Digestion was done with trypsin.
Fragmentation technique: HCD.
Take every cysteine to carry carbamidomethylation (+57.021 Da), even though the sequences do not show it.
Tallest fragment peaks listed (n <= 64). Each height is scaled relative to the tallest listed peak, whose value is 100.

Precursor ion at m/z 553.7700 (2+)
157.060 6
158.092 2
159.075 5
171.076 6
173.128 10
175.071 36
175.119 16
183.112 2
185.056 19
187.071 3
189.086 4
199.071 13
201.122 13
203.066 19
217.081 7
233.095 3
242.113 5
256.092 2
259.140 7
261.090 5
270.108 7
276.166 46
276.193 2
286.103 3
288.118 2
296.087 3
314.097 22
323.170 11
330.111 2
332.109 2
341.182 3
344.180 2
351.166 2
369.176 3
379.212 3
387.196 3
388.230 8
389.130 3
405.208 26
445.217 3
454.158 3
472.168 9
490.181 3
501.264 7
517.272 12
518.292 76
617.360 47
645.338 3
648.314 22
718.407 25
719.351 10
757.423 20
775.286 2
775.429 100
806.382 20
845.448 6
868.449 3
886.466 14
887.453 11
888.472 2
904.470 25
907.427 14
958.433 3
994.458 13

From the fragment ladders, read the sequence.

The precursor, m/z 553.7700 with charge state 2+, has neutral mass 1105.525 Da.

y ladder, read from the C-terminal end, beginning with water plus a proton (19.018):
y1 175.119: +156.101 = R
y2 276.166: +101.047 = T
y3 405.208: +129.042 = E
y4 518.292: +113.084 = L/I
y5 617.360: +99.068 = V
y6 718.407: +101.047 = T
y7 775.429: +57.022 = G
y8 904.470: +129.041 = E
From: last y ion; to: whole peptide (MH+); difference: 202.06 = a gap that fits A + M, or D + S (order open)

b-ion ladder, read starting at the N-terminus, from a single proton (1.007):
b2 203.066: +202.059 = a gap that fits A + M, or D + S (order open)
b3 332.109: +129.043 = E
b4 389.130: +57.021 = G
b5 490.181: +101.051 = T

Putting the steps together: (202.059 Da)EGTVLETR. This is not a full sequence. Read L as L or I.

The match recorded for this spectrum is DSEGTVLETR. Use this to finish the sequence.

202.059: DS, 202.059 by calculation
Total: 1105.525 Da calculated, 1105.525 Da from the precursor.

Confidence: very high, 99%
Peak annotations:
158.092 → y1-NH3
159.075 → GT internal
173.128 → TV-CO internal
175.071 → a2
175.119 → y1
183.112 → TV-H2O internal
185.056 → b2-H2O
187.071 → EG internal
189.086 → SE-CO internal
199.071 → SE-H2O internal
201.122 → TV internal
203.066 → b2
217.081 → SE internal
259.140 → y2-NH3
270.108 → EGT-H2O internal
276.166 → y2
288.118 → EGT internal
314.097 → b3-H2O
332.109 → b3
344.180 → LET internal
379.212 → y7-H2O++
387.196 → y3-H2O
389.130 → b4
405.208 → y3
472.168 → b5-H2O
490.181 → b5
501.264 → y4-NH3
518.292 → y4
617.360 → y5
718.407 → y6
757.423 → y7-H2O
775.429 → y7
886.466 → y8-H2O
887.453 → y8-NH3
904.470 → y8